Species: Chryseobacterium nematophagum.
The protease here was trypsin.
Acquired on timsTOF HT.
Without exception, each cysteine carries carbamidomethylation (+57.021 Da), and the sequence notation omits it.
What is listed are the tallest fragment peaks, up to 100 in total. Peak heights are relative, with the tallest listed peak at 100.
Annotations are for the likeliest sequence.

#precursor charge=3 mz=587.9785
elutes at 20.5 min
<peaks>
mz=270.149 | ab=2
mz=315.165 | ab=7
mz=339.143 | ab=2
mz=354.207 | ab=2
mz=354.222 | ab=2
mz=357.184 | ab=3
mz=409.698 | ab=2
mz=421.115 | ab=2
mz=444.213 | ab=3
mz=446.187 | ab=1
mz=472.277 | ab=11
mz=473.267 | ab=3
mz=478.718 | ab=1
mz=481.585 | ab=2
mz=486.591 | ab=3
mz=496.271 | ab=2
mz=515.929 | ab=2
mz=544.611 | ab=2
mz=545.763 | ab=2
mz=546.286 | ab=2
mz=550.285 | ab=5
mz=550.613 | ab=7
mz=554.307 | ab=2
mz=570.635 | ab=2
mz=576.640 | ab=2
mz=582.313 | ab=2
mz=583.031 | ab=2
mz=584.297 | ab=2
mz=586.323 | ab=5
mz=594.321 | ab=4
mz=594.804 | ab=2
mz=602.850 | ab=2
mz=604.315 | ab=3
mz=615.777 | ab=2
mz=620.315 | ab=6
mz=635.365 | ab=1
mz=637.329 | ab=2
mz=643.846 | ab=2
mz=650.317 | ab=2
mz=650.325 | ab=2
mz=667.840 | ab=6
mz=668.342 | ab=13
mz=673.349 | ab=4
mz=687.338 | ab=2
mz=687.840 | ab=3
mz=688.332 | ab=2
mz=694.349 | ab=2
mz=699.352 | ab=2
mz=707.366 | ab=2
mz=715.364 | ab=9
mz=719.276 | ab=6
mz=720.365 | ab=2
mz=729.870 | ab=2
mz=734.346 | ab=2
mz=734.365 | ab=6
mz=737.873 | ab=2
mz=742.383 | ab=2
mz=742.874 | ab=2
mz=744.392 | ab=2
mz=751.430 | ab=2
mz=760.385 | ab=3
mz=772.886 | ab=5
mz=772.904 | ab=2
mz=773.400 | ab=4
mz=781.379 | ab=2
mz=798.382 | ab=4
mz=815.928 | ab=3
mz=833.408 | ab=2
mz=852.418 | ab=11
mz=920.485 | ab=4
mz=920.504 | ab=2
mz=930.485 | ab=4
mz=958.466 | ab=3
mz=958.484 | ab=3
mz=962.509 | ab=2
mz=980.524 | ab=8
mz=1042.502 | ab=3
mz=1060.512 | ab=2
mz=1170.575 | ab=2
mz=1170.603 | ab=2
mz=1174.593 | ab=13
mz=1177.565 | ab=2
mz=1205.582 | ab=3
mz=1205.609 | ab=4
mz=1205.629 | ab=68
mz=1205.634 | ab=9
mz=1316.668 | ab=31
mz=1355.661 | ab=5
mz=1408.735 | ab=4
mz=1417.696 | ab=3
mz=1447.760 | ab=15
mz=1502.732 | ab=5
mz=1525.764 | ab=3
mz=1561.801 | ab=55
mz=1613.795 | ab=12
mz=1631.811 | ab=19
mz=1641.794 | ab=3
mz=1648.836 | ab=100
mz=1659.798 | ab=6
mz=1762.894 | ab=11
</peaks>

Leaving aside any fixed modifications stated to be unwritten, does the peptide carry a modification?
The answer is no.

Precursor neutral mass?
Mass (neutral) 1760.914 Da, computed as (m/z − 1.00728) × 3.

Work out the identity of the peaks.
472.277 is y4; 586.323 is y5; 715.364 is y6; 852.418 is y7; 980.524 is y8; 1205.629 is y10; 667.840 is y11²⁺; 1447.760 is y12; 1561.801 is y13; 1648.836 is y14; 550.285 is y14³⁺; 315.165 is b3; 694.349 is b12²⁺; 962.509 is y8-H2O; 546.286 is y9-NH3²⁺; 594.321 is y10-H2O²⁺; 594.804 is y10-NH3²⁺; 1316.668 is y11-H2O; 772.886 is y13-NH3²⁺; 1631.811 is y14-NH3; 637.329 is b6-NH3; 444.213 is SNLE internal; 620.315 is PQKHE internal; 734.365 is PQKHEN internal

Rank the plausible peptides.
ISNLEPQKHENPVEK [99%]